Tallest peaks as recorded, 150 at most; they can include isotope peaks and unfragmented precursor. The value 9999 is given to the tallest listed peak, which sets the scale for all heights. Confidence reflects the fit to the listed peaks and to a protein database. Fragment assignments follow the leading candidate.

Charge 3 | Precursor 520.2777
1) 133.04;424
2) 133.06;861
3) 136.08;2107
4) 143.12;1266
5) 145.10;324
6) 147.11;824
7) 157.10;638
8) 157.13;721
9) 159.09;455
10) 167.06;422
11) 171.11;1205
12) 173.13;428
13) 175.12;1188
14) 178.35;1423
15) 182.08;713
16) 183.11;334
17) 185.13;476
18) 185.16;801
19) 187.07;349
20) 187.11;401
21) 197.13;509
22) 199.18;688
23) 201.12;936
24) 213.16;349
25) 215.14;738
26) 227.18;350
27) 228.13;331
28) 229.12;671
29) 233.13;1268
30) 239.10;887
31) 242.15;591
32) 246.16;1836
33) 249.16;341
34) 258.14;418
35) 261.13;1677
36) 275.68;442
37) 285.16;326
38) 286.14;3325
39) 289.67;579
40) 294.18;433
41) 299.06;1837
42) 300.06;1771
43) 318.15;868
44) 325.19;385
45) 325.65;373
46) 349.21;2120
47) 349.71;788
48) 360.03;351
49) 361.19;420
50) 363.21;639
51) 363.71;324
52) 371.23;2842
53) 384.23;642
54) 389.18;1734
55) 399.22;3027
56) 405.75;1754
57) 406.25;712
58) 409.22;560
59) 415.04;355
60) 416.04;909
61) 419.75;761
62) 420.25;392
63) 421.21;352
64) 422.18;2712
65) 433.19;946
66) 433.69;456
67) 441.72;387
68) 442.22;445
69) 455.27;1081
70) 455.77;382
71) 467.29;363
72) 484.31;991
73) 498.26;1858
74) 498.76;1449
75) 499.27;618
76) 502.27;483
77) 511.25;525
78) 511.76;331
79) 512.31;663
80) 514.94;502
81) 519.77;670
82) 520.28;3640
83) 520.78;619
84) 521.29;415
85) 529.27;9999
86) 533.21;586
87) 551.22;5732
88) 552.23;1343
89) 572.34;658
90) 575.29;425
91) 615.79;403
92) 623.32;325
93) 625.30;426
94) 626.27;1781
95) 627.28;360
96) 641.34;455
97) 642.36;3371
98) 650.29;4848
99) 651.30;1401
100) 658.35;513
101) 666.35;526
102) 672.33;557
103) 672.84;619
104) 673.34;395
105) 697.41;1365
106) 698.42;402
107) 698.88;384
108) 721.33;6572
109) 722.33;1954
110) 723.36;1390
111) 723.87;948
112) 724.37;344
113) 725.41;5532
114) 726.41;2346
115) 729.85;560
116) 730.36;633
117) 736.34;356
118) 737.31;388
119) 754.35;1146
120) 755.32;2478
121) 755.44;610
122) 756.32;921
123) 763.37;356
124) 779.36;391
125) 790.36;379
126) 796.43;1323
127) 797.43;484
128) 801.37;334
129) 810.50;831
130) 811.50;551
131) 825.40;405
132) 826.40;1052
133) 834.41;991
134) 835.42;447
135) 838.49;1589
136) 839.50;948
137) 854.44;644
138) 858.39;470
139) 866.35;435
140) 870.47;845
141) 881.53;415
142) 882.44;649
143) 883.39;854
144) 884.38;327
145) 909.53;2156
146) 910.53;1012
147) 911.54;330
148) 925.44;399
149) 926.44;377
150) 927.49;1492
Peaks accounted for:
133.04 → imm C(cam)
175.12 → y1
228.13 → b2
289.67 → b5 2+
325.65 → y5 2+
363.21 → b6 2+
363.71 → b6 2+ isotope
384.23 → b3
419.75 → b7 2+
420.25 → b7 2+ isotope
422.18 → y3
455.27 → b8 2+
455.77 → b8 2+ isotope
520.28 → p 3+
533.21 → y4-H2O
551.22 → y4
552.23 → y4 isotope
650.29 → y5
651.30 → y5 isotope
666.35 → y11 2+
697.41 → a6
698.42 → a6 isotope
721.33 → y6
722.33 → y6 isotope
725.41 → b6
726.41 → b6 isotope
810.50 → a7
811.50 → a7 isotope
834.41 → y7
835.42 → y7 isotope
838.49 → b7
839.50 → b7 isotope
881.53 → a8
909.53 → b8
910.53 → b8 isotope
911.54 → b8 2nd isotope
Ranked matches:
* LNRPPFIAVESC[Carbamidomethyl]R (99%)
Formula: C68H111N21O19S
Theoretical neutral mass: 1557.8086 Da
Precursor mass error: +1.7 ppm
Protein: Phosphoglycerate mutase-like protein 2 (At1g58280, F4IBB2)
Residues: 164-176
Taxon: Arabidopsis thaliana
Residues the ladder does not order: L1-N2, S11-C12
Likely interfering peptide: LGDIIPADAR (2+), giving b2 171.11, y2 246.16, b3 286.14, b4 399.22, b5 512.31, y5 529.27, y6 642.36, y7 755.44, y8 870.47, y9 927.49

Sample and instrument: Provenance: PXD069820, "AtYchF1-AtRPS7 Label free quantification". Derived from Arabidopsis thaliana. Label-free proteomics of Arabidopsis seedlings overexpressing AtYchF1 or AtRPS7 in their respective knockdown mutant backgrounds. Lines expressing interaction-deficient mutant forms are included to assess the functional significance of the YchF1–RPS7 interaction, with Columbia wild type as a control. Sample details: material: whole seedlings; time: 11 days old. The proteins had been digested by trypsin. Instrument used: Orbitrap Fusion Lumos. Fragmentation used: HCD.